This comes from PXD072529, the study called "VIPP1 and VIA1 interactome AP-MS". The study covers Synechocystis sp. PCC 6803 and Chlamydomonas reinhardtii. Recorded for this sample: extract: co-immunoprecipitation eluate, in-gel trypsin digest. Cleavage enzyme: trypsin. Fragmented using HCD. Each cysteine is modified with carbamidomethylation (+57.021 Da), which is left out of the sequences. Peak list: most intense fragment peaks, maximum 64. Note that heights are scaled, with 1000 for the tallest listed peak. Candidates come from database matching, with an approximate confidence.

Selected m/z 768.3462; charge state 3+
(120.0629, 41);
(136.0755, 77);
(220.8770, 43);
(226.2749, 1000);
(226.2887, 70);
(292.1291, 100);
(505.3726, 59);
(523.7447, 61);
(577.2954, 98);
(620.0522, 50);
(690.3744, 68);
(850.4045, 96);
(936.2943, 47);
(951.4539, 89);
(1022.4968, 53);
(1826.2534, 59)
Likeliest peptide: YQVDASTPTGTCATCIVSSER (confidence 0.90)
PTMs: only the fixed ones; Formula: C93H151N27O37S2; Calculated monoisotopic mass: 2302.0206 Da; Mass error: -1.6 ppm; Bond coverage: 6 of 20; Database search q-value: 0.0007; Order taken from the database: Y1-Q2, V3-C12, V17-R21
Ions assigned: 136.08 immonium Y | 292.13 b2+ | 577.30 y5+ | 690.37 y6+ | 850.40 y7+ | 951.45 y8+ | 1022.50 y9+